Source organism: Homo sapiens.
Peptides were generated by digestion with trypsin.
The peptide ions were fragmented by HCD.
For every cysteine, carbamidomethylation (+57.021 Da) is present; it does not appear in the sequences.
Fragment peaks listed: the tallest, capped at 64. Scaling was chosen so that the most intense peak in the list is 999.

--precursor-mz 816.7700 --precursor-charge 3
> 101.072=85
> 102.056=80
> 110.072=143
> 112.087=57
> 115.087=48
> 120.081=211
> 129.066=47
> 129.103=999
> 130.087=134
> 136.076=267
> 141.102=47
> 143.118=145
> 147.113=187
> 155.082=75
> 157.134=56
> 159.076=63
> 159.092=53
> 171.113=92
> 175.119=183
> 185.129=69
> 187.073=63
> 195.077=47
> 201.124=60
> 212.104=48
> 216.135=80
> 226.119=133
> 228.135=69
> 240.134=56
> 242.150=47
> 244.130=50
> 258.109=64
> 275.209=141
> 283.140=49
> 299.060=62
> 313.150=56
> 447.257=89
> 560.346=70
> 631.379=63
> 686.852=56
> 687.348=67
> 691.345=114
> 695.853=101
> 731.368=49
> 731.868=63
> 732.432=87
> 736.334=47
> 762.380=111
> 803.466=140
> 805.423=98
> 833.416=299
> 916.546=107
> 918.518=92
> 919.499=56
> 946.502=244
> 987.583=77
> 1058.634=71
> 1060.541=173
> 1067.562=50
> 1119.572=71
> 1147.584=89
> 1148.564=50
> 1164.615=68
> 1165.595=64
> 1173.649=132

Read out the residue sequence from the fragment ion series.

Precursor neutral mass is 2447.288 Da (m/z 816.7700, charge state 3+).

y ladder from the C-terminus, baseline water + proton = 19.018:
y1 147.113: +128.095 = K
y2 275.209: +128.096 = K
y4 447.257: +172.048 = a gap consistent with D + G
y5 560.346: +113.089 = L/I
y6 631.379: +71.033 = A
y7 732.432: +101.053 = T
y8 803.466: +71.034 = A
y9 916.546: +113.080 = L/I
y10 987.583: +71.037 = A
y11 1058.634: +71.051 = A
y12 1173.649: +115.015 = D
What remains between the final y ion and the whole peptide (MH+)? 1274.65 = a gap, not read here

b series, N-terminal end first, starting from the mass of a proton (1.007):
b 691.345: +690.338 = a gap, not read here
b 762.380: +71.035 = A
b 833.416: +71.036 = A
b 946.502: +113.086 = L/I
b 1060.541: +114.039 = N
b 1147.584: +87.043 = S

Between the cleavages of b 1147.584 and y 1173.649, by the precursor mass: 128.07 = K

Putting the steps together: <690.338>AALNSKDAALATAL<172.048>KK. This is not a full sequence. Leu and Ile weigh the same, so both are written L.

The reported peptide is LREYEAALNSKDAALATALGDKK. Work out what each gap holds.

LREYE weighs 690.334, for the gap of 690.338.
GD weighs 172.048, for the gap of 172.048.
Whole peptide: calculated 2447.302 Da, measured 2447.288.

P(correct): 90%
Ion assignments: y1 +K = 147.113 | y2 +K = 275.209 | y4 +GD = 447.257 | y5 +L = 560.346 | y6 +A = 631.379 | y7 +T = 732.432 | y8 +A = 803.466 | y9 +L = 916.546 | y10 +A = 987.583 | y11 +A = 1058.634 | y12 +D = 1173.649 | b5 = 691.345 | b6 +A = 762.380 | b7 +A = 833.416 | b8 +L = 946.502 | b9 +N = 1060.541 | b10 +S = 1147.584 | b12++ +KD = 695.853 | b13++ +A = 731.368 | y1-H2O = 129.103 | y1-NH3 = 130.087 | b12-H2O++ = 686.852 | b12-NH3++ = 687.348 | a7 = 805.423 | int. LG-CO = 143.118 | int. AL-CO = 157.134 | int. DA-CO = 159.076 | int. LG = 171.113 | int. AL = 185.129 | int. DA = 187.073 | int. SK = 216.135 | int. LN = 228.135 | int. ALG = 242.150 | int. KD = 244.130 | int. DAA = 258.109 | imm. E = 102.056 | imm. R-NH3 = 112.087 | imm. Y = 136.076 | b13++ M+1 = 731.868